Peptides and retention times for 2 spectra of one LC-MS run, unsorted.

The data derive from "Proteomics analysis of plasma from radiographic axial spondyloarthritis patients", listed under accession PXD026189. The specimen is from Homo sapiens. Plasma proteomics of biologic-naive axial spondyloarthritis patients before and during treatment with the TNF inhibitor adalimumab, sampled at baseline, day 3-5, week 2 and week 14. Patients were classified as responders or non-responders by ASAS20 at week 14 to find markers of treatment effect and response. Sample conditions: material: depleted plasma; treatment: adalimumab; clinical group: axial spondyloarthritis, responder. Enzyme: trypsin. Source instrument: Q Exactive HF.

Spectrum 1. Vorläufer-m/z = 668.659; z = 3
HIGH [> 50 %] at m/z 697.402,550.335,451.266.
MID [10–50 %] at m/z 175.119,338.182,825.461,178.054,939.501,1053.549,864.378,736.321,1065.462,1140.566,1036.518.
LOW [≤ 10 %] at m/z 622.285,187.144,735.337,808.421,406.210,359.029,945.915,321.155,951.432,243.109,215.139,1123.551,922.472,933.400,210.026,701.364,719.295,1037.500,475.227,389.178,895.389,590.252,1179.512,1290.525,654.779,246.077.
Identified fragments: 175.119 (y1 +R); 338.182 (y2 +Y); 451.266 (y3 +L); 550.335 (y4 +V); 697.402 (y5 +F); 825.461 (y6 +Q); 939.501 (y7 +N); 1053.549 (y8 +N); 1140.566 (y9 +S); 406.210 (b3 +KYN); 622.285 (b5 +SQ(deam)); 736.321 (b6 +N); 864.378 (b7 +Q); 951.432 (b8 +S); 1065.462 (b9 +N); 1179.512 (b10 +N); 590.252 (b10++); 321.155 (y2-NH3); 808.421 (y6-NH3); 922.472 (y7-NH3); 1036.518 (y8-NH3); 1123.551 (y9-NH3); 389.178 (b3-NH3); 475.227 (b4-H2O); 719.295 (b6-NH3); 933.400 (b8-H2O); 1290.525 (b11-NH3); 243.109 (internal-NQ)
Candidates:
1. KYNSQ(deam)NQSNNQFVLYR (highly likely)
2. KYNSQN(deam)QSNNQFVLYR (less likely)
Retention time: 37.8 min

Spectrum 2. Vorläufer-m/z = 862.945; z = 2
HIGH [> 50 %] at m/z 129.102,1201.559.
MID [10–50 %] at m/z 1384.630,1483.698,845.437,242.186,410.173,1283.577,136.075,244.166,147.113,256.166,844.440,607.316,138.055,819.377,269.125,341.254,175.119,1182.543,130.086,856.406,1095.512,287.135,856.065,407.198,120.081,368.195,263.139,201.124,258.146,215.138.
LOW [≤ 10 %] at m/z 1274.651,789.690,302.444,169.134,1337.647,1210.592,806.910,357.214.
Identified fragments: 147.113 (y1 +K); 407.198 (y3 +ME); 607.316 (y5 +SI); 1095.512 (y9); 1182.543 (y10 +S); 1283.577 (y11 +T); 1384.630 (y12 +T); 1483.698 (y13 +V); 242.186 (b2 +IK); 341.254 (b3 +V); 129.102 (y1-H2O); 130.086 (y1-NH3); 258.146 (y2-H2O)
Candidates:
1. IKVTTSQ(deam)DMLSIMEK (highly likely)
Retention time: 62.5 min